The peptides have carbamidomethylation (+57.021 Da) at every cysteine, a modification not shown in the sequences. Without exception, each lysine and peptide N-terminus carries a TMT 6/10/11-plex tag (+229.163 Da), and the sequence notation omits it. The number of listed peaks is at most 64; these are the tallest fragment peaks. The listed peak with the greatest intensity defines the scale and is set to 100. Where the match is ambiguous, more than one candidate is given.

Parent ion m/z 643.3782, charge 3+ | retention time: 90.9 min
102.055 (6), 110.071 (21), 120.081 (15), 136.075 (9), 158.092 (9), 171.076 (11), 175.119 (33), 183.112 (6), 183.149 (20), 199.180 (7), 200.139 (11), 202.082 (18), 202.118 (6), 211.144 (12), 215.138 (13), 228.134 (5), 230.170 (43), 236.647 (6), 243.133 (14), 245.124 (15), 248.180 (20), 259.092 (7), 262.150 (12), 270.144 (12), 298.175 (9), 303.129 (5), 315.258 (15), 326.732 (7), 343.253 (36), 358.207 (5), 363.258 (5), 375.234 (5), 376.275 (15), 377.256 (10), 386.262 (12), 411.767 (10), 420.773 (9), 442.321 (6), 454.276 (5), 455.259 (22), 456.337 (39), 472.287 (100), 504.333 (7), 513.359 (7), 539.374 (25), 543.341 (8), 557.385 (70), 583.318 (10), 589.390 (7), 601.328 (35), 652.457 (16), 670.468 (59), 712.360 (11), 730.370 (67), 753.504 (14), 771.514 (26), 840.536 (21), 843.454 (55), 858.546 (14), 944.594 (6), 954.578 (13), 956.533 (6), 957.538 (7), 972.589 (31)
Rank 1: ILTLTSNLLEEPLSR (0.99)
Mods: only the fixed ones; Mass error: -3.4 ppm; Protein match: Interferon-induced very large GTPase 1 (Gvin1, Q80SU7); Protein positions: 1784-1798; Species: Mus musculus; Observed mass: 1927.113 Da; Order taken from the database: none
Marked peaks:
  102.055 immonium E
  158.092 y1-NH3
  175.119 y1
  183.149 internal PL-CO
  202.082 internal SN
  211.144 internal PL
  215.138 internal LT
  228.134 y4-NH3 2+
  230.170 tag ion
  236.647 y4 2+
  243.133 internal LE
  245.124 y2-NH3
  259.092 internal EE
  262.150 y2
  298.175 internal PLS
  303.129 internal TSN
  315.258 a1
  343.253 b1
  358.207 y3-NH3
  375.234 y3
  454.276 y4-H2O
  455.259 y4-NH3
  456.337 b2
  472.287 y4
  539.374 b3-H2O
  557.385 b3
  583.318 y5-H2O
  601.328 y5
  652.457 b4-H2O
  670.468 b4
  712.360 y6-H2O
  730.370 y6
  753.504 b5-H2O
  771.514 b5
  840.536 b6-H2O
  843.454 y7
  858.546 b6
  944.594 a7
  954.578 b7-H2O
  956.533 y8
  972.589 b7

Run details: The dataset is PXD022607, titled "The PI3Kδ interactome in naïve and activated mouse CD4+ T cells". The sample was sourced from Mus musculus. Sample conditions: material: CD4+ T cell blasts; extract: streptavidin affinity purification; mixed: p110δ-AviTag vs control pull-down, unstimulated vs TCR-stimulated. The protein sample was treated with trypsin for digestion. How were the spectra acquired? On Q Exactive Plus, using HCD.